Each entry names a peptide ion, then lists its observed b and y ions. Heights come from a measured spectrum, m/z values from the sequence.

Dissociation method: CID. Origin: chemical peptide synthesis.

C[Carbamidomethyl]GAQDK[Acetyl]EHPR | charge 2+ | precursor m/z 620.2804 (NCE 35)
MZ 272.172 INT 1.00 [y2]
MZ 968.389 INT 0.89 [b8]
MZ 708.379 INT 0.69 [y5]
MZ 409.231 INT 0.63 [y3]
MZ 951.464 INT 0.50 [y7]
MZ 823.406 INT 0.49 [y6]
MZ 532.182 INT 0.31 [b5]
MZ 538.273 INT 0.31 [y4]
MZ 289.096 INT 0.29 [b3]
MZ 511.754 INT 0.17 [y8^2]
MZ 831.330 INT 0.17 [b7]
MZ 540.265 INT 0.11 [y9^2]
MZ 417.155 INT 0.10 [b4]
MZ 1022.501 INT 0.09 [y8]
MZ 218.059 INT 0.07 [b2]
MZ 702.288 INT 0.07 [b6]
MZ 1065.442 INT 0.06 [b9]
MZ 476.236 INT 0.05 [y7^2]
MZ 533.225 INT 0.05 [b9^2]
MZ 175.119 INT 0.03 [y1]
MZ 412.206 INT 0.03 [y6^2]
MZ 354.693 INT 0.02 [y5^2]
MZ 416.169 INT 0.02 [b7^2]
MZ 484.698 INT 0.02 [b8^2]
MZ 1079.523 INT 0.02 [y9]

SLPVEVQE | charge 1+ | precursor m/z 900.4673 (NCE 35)
MZ 700.351 INT 1.00 [y6]
MZ 625.356 INT 0.27 [b6]
MZ 753.414 INT 0.14 [b7]
MZ 526.287 INT 0.09 [b5]
MZ 504.230 INT 0.04 [y4]
MZ 375.187 INT 0.03 [y3]
MZ 397.245 INT 0.03 [b4]

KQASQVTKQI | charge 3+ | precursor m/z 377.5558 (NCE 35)
MZ 489.303 INT 1.00 [y4]
MZ 500.283 INT 0.75 [b9^2]
MZ 543.289 INT 0.53 [b5]
MZ 321.682 INT 0.50 [b6^2]
MZ 588.372 INT 0.40 [y5]
MZ 272.148 INT 0.29 [b5^2]
MZ 294.689 INT 0.18 [y5^2]
MZ 245.155 INT 0.17 [y4^2]
MZ 436.253 INT 0.14 [b8^2]
MZ 388.255 INT 0.12 [y3]
MZ 132.102 INT 0.07 [y1]
MZ 642.357 INT 0.07 [b6]
MZ 328.198 INT 0.05 [b3]
MZ 415.230 INT 0.05 [b4]
MZ 358.719 INT 0.04 [y6^2]
MZ 871.500 INT 0.03 [b8]
MZ 260.160 INT 0.02 [y2]
MZ 402.235 INT 0.02 [y7^2]
MZ 501.783 INT 0.02 [y9^2]
MZ 372.206 INT 0.01 [b7^2]
MZ 437.753 INT 0.01 [y8^2]